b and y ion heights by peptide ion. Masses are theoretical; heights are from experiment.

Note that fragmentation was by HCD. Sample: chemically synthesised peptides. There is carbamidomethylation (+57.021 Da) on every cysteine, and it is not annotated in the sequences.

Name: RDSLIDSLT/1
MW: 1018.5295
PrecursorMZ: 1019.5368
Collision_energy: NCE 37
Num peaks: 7
272.135 181 b2
359.167 78 b3
472.251 71 b4
585.336 107 b5
700.362 999 b6
787.394 82 b7
900.479 68 b8

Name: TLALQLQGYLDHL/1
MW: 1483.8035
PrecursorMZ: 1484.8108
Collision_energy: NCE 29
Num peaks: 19
269.161 155 y2
286.176 97 b3
384.188 185 y3
399.260 110 b4
497.272 196 y4
527.319 236 b5
640.403 201 b6
660.335 234 y5
717.357 999 y6
768.461 170 b7
825.483 107 b8
845.415 339 y7
958.499 561 y8
988.546 230 b9
1086.558 186 y9
1199.642 224 y10
1216.657 222 b11
1270.679 291 y11
1353.716 781 b12

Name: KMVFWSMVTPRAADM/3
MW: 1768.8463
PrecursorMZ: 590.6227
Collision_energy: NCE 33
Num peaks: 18
150.058 564 y1
260.143 33 b2
265.085 80 y2
330.660 86 y6++
359.211 62 b3
381.184 54 y7++
506.280 92 b4
660.313 999 y6
682.354 75 b11++
692.359 71 b5
761.361 925 y7
779.391 285 b6
810.905 123 b14++
860.429 426 y8
910.431 327 b7
991.470 102 y9
1009.500 84 b8
1078.502 65 y10

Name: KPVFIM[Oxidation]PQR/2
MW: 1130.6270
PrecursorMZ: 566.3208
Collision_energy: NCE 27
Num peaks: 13
175.119 260 y1
226.155 289 b2
325.223 191 b3
400.230 216 y3
472.292 128 b4
502.273 999 y8++
547.266 205 y4
585.376 133 b5
660.350 313 y5
732.411 55 b6
807.418 646 y6
906.487 457 y7
1003.539 750 y8

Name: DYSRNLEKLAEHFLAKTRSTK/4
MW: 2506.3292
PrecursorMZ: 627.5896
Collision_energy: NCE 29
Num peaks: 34
147.113 750 y1
248.160 66 y2
279.098 139 b2
360.722 77 y6++
396.240 90 y7++
452.782 180 y8++
486.244 390 b12+++
501.288 230 y13+++
526.317 137 y9++
535.267 218 b13+++
543.986 175 y14+++
560.293 316 b9++
572.962 145 b14+++
592.341 216 y5
594.846 295 y10++
595.812 999 b10++
596.641 90 b15+++
636.274 156 b5
639.339 113 b16+++
659.367 249 y11++
660.333 140 b11++
694.886 883 y12++
714.743 124 y18+++
720.436 207 y6
728.863 702 b12++
743.754 230 y19+++
749.358 183 b6
751.428 799 y13++
791.473 431 y7
802.397 235 b13++
815.475 338 y14++
878.400 536 b7
904.557 197 y8
1006.495 127 b8

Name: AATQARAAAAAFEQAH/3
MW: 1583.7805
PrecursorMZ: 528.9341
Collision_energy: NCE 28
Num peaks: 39
143.081 587 b2
156.077 676 y1
227.114 307 y2
242.611 12 y4++
244.129 125 b3
300.167 87 b6++
316.145 526 y5++
335.685 199 b7++
351.664 214 y6++
355.172 238 y3
371.204 450 b8++
372.188 27 b4
387.182 109 y7++
406.722 630 b9++
422.701 32 y8++
442.241 343 b10++
477.759 75 b11++
484.215 639 y4
551.294 7 b12++
571.789 82 y11++
599.326 105 b6
607.307 426 y12++
615.815 11 b13++
631.283 932 y5
670.363 185 b7
671.337 411 y13++
702.321 551 y6
715.363 7 b15++
721.860 999 y14++
741.400 283 b8
757.379 165 y15++
773.358 236 y7
812.437 359 b9
844.395 129 y8
883.474 239 b10
915.432 10 y9
954.512 156 b11
986.469 11 y10
1101.580 8 b12

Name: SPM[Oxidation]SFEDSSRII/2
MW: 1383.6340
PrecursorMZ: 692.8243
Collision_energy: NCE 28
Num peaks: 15
185.092 218 b2
245.186 102 y2
332.127 91 b3
401.287 71 y3
419.159 233 b4
570.735 345 b10++
575.351 298 y5
600.782 123 y10++
627.277 177 b11++
649.308 919 y11++
690.378 386 y6
819.421 805 y7
966.489 576 y8
1053.521 999 y9
1200.557 343 y10

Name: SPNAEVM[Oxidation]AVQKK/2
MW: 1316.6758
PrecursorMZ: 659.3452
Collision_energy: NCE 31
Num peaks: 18
147.113 764 y1
185.092 425 b2
275.208 371 y2
299.135 234 b3
370.172 427 b4
403.266 270 y3
499.215 300 b5
502.335 185 y4
510.281 159 y9++
567.303 522 y10++
573.372 178 y5
598.283 190 b6
615.829 999 y11++
720.407 515 y6
819.476 558 y7
948.518 732 y8
1019.555 492 y9
1133.598 421 y10

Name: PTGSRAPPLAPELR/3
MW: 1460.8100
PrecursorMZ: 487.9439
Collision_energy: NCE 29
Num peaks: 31
175.119 59 y1
199.108 73 b2
250.135 14 b5++
257.653 192 y4++
285.653 76 b6++
288.203 218 y2
293.171 24 y5++
334.180 225 b7++
382.706 216 b8++
398.240 7 y7++
417.246 39 y3
439.248 128 b9++
446.766 44 y8++
474.767 58 b10++
482.285 5 y9++
499.262 16 b5
514.298 402 y4
560.335 5 y10++
570.299 67 b6
585.336 226 y5
587.814 5 b12++
603.851 22 y11++
632.362 559 y12++
667.352 23 b7
682.886 999 y13++
698.420 76 y6
795.472 86 y7
877.489 69 b9
892.525 45 y8
948.526 67 b10
963.562 26 y9

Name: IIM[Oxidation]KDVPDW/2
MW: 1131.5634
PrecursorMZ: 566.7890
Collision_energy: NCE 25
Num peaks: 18
205.097 427 y1
227.175 342 b2
320.124 157 y2
374.211 75 b3
407.231 30 b7++
417.177 876 y3
453.705 23 y7++
464.744 81 b8++
502.306 38 b4
510.247 371 y8++
516.245 57 y4
617.333 143 b5
716.401 859 b6
759.367 151 y6
813.454 64 b7
906.403 999 y7
928.481 450 b8
1019.487 212 y8

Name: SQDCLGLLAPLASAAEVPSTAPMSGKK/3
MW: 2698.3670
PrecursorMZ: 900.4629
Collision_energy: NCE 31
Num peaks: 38
147.113 19 y1
216.098 219 b2
275.208 7 y2
331.125 150 b3
332.229 23 y3
419.261 35 y4
491.155 95 b4
502.266 175 y10++
551.800 30 y11++
604.240 59 b5
647.354 304 y6
661.261 44 b6
718.392 68 y7
730.874 15 y15++
766.393 28 y16++
774.345 76 b7
819.439 53 y8
871.461 267 y18++
887.429 77 b8
906.471 62 y9
906.980 152 y19++
958.466 127 b9
963.522 85 y20++
1003.524 999 y10
1020.064 18 y21++
1048.575 115 y22++
1102.593 149 y11
1105.117 23 y23++
1168.603 12 b11
1231.635 113 y12
1239.640 11 b12
1242.646 29 y25++
1302.672 139 y13
1373.709 58 y14
1460.741 109 y15
1531.778 40 y16
1741.915 90 y18
1812.952 16 y19

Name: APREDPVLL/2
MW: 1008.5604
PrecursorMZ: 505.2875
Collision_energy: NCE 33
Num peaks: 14
132.102 121 y1
169.097 5 b2
245.186 316 y2
285.138 49 b5++
325.198 10 b3
333.664 162 b6++
383.198 27 b7++
439.740 11 b8++
441.307 3 y4
454.241 16 b4
569.268 522 b5
666.321 317 b6
765.389 999 b7
878.473 150 b8

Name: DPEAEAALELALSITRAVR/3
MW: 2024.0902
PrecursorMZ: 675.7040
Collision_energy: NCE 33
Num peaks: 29
175.119 140 y1
213.087 267 b2
274.187 10 y2
342.130 424 b3
345.224 20 y3
401.748 15 y7++
413.167 165 b4
458.290 26 y8++
493.809 50 y9++
501.326 6 y4
542.209 104 b5
550.351 145 y10++
602.373 13 y5
613.246 58 b6
614.872 186 y11++
671.414 340 y12++
684.284 29 b7
706.933 504 y13++
715.457 5 y6
742.451 824 y14++
802.489 22 y7
806.973 890 y15++
842.491 999 y16++
907.013 460 y17++
915.573 21 y8
955.539 14 y18++
986.611 19 y9
1099.695 11 y10
1228.737 10 y11

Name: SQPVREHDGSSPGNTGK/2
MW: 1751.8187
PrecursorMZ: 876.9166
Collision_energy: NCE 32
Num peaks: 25
147.113 57 y1
204.134 166 y2
216.098 313 b2
305.182 316 y3
419.225 119 y4
568.320 77 b5
573.299 999 y6
590.771 112 b11++
660.331 204 y7
667.808 74 b13++
697.363 95 b6
724.829 182 b14++
769.371 725 y15++
775.353 173 b15++
803.864 96 b16++
804.385 528 y9
834.422 153 b7
919.412 98 y10
949.449 727 b8
1056.470 68 y11
1093.502 190 b10
1180.534 408 b11
1334.608 172 b13
1448.651 177 b14
1537.735 94 y15